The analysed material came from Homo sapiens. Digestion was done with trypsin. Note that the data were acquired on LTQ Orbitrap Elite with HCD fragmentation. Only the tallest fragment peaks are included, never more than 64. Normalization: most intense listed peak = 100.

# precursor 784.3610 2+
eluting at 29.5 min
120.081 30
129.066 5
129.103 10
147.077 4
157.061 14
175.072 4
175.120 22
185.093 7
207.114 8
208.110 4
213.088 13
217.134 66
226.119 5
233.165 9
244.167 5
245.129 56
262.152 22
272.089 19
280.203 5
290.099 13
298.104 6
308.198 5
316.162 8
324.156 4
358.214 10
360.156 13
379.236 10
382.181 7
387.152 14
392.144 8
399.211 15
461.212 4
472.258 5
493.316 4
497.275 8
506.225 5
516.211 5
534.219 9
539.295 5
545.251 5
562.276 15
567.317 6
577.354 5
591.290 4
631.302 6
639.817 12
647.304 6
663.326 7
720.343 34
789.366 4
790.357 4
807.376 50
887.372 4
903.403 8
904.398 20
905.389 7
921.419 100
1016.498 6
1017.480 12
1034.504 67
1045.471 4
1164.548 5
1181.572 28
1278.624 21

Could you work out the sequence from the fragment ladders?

From precursor m/z 784.3610 and charge 2+, the neutral mass comes to 1566.707 Da.

For the y series, read from the C-terminus and start from water plus a proton (19.018):
y1 175.120: +156.102 = R
y2 262.152: +87.032 = S
y3 399.211: +137.059 = H
y4 562.276: +163.065 = Y
y5 663.326: +101.050 = T
y6 720.343: +57.017 = G
y7 807.376: +87.033 = S
y8 921.419: +114.043 = N
y9 1034.504: +113.085 = L/I
y10 1181.572: +147.068 = F
y11 1278.624: +97.052 = P
Last y -> MH+ (whole peptide): 289.09 = a gap consistent with C + W

Take a proton (1.007) as the start and read the b series from the N-terminus:
b2 175.072: +174.065 = a gap consistent with A + C, or S + S
b3 290.099: +115.027 = D
b4 387.152: +97.053 = P
b5 534.219: +147.067 = F
b6 647.304: +113.085 = L/I

What the steps support is [gap 174.065]DPFLNSGTYHSR; they leave the rest open. Any L could be I.

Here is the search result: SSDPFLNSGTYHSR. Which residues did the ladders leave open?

The gap of 174.065 is SS, calculated 174.064.
Calculated mass 1566.706 Da; observed 1566.707 Da.

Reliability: 0.99
Peak annotations: 175.120: y1 +R | 262.152: y2 +S | 399.211: y3 +H | 562.276: y4 +Y | 663.326: y5 +T | 720.343: y6 +G | 807.376: y7 +S | 921.419: y8 +N | 461.212: y8++ | 1034.504: y9 +L | 1181.572: y10 +F | 591.290: y10++ | 1278.624: y11 +P | 639.817: y11++ | 175.072: b2 +SS | 290.099: b3 +D | 387.152: b4 +P | 534.219: b5 +F | 647.304: b6 +L | 382.181: y3-NH3 | 545.251: y4-NH3 | 789.366: y7-H2O | 790.357: y7-NH3 | 903.403: y8-H2O | 904.398: y8-NH3 | 1016.498: y9-H2O | 1017.480: y9-NH3 | 1164.548: y10-NH3 | 631.302: y11-NH3++ | 157.061: b2-H2O | 272.089: b3-H2O | 516.211: b5-H2O | 147.077: a2 | 506.225: a5 | 185.093: int. DP-CO | 213.088: int. DP | 217.134: int. PF-CO | 245.129: int. PF | 358.214: int. PFL | 360.156: int. DPF | 472.258: int. PFLN | 120.081: immonium F